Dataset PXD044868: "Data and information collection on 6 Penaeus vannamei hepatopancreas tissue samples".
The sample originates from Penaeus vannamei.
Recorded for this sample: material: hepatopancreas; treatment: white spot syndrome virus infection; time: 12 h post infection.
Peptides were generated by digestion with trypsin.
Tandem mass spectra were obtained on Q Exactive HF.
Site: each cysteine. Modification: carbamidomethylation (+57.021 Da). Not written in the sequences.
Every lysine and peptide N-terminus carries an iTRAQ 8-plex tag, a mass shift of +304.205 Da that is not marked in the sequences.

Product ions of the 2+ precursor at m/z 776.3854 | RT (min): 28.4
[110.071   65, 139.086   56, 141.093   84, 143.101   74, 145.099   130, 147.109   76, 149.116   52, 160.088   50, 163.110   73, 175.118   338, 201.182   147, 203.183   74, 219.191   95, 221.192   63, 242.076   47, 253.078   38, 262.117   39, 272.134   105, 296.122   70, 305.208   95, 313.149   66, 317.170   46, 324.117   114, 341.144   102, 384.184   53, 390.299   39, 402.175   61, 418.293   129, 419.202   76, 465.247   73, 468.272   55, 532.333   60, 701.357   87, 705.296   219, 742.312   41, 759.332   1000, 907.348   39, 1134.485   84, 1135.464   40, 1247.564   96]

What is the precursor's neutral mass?
First m/z − 1.00728, then × 2: 1550.756 Da.

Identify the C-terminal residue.
Residue: arginine (R).

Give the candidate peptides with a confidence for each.
INISDGSCPER
Confidence: very strong

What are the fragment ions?
175.118 y1, 705.296 y6, 418.293 b1, 1134.485 y10, 532.333 b2, 384.184 y3-NH3, 390.299 a1, 907.348 y8

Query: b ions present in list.
b1 and b2.

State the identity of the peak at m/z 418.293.
What appears at m/z 418.293 is b1, namely the first residue (I), charge 1+.